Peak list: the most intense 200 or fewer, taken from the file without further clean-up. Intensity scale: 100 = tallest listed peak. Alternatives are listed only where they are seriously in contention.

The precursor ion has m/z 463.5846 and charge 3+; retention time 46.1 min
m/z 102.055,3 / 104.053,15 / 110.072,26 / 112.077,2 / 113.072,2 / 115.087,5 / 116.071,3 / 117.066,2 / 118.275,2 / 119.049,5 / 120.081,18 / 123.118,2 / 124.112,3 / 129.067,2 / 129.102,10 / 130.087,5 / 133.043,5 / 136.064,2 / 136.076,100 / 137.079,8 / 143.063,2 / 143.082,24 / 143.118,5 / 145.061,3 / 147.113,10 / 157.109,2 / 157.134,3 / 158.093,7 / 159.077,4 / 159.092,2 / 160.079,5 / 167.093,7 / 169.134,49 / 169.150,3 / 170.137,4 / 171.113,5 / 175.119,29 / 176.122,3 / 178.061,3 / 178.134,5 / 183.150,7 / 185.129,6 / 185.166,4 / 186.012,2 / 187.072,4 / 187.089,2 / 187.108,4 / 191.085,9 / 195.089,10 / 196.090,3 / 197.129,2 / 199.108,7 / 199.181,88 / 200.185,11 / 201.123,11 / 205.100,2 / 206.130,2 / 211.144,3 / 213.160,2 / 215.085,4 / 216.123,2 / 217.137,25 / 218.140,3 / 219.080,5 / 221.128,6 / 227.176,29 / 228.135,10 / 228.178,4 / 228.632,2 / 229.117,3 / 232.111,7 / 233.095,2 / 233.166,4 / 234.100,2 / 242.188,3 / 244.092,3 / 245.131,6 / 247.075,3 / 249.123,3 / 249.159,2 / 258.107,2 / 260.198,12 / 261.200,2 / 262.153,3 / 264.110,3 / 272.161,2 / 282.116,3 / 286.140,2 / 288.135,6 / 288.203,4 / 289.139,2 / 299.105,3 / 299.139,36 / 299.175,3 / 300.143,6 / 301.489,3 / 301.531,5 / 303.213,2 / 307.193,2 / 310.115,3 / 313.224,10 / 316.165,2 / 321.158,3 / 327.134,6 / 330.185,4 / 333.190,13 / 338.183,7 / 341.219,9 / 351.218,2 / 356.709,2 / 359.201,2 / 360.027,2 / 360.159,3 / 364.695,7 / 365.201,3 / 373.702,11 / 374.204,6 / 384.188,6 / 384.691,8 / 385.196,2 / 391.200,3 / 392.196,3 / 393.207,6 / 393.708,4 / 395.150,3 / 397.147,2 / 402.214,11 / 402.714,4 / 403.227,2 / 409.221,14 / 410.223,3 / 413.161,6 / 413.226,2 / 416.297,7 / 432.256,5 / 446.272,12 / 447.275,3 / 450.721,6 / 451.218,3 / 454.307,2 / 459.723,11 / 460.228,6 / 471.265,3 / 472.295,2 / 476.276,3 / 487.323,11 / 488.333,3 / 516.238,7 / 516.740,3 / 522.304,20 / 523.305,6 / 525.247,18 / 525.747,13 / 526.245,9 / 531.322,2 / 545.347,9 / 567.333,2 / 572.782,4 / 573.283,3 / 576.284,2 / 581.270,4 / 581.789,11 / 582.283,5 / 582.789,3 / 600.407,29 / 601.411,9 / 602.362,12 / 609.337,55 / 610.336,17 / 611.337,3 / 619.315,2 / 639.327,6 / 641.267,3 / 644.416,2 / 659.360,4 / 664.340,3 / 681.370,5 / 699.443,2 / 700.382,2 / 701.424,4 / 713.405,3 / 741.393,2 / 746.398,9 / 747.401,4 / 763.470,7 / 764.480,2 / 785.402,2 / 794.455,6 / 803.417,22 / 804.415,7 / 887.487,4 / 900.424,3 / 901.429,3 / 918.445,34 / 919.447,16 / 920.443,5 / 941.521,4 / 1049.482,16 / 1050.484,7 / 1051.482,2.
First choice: LLLMDGHSLAYR
ID confidence: 99%
Modifications: none | Elemental formula: C62H101N17O17S | Bond coverage: 10 of 11 | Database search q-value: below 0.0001 | Protein: DNA polymerase I (polA, A0ABY6I3S5) | Residues: 16-27 | Organism: Streptomyces peucetius
Fragment annotation:
M immonium	104.053
H immonium	110.072
Y immonium	136.076
Y immonium isotope	137.079
y1-H2O	157.109
int. LA-CO	157.134
y1-NH3	158.093
int. GH-CO	167.093
y1	175.119
y1 isotope	176.122
int. LA	185.129
int. GH	195.089
int. GH isotope	196.090
a2	199.181
a2 isotope	200.185
int. SL	201.123
int. LM-CO	217.137
int. LM-CO isotope	218.140
int. MD-CO	219.080
b2	227.176
b2 isotope	228.178
int. LM	245.131
int. MD	247.075
int. SLA	272.161
int. DGH	310.115
y2-NH3	321.158
y2	338.183
int. LMD	360.159
y6-H2O^2+	364.695
y6-H2O^2+ isotope	365.201
y6^2+	373.702
y6^2+ isotope	374.204
y3-NH3	392.196
y7-H2O^2+	393.207
y7-H2O^2+ isotope	393.708
int. DGHS	397.147
y7^2+	402.214
y7^2+ isotope	402.714
y3	409.221
y3 isotope	410.223
y8-H2O^2+	450.721
y8-H2O^2+ isotope	451.218
y8^2+	459.723
y8^2+ isotope	460.228
y9-H2O^2+	516.238
y9-H2O^2+ isotope	516.740
y4	522.304
y4 isotope	523.305
y9^2+	525.247
y9^2+ isotope	525.747
y9^2+ 2nd isotope	526.245
y10-H2O^2+	572.782
y10-H2O^2+ isotope	573.283
y10^2+	581.789
y5	609.337
y5 isotope	610.336
y5 2nd isotope	611.337
y6	746.398
y6 isotope	747.401
y7-H2O	785.402
y7	803.417
y7 isotope	804.415
y8	918.445
y8 isotope	919.447
y8 2nd isotope	920.443
y9	1049.482
y9 isotope	1050.484
y9 2nd isotope	1051.482

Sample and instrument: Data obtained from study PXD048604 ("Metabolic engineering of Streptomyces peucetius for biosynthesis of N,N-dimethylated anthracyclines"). The specimen is from Streptomyces peucetius subsp. caesius. Protease for the digest: trypsin. Mass spectrometer Q Exactive HF, fragmentation HCD.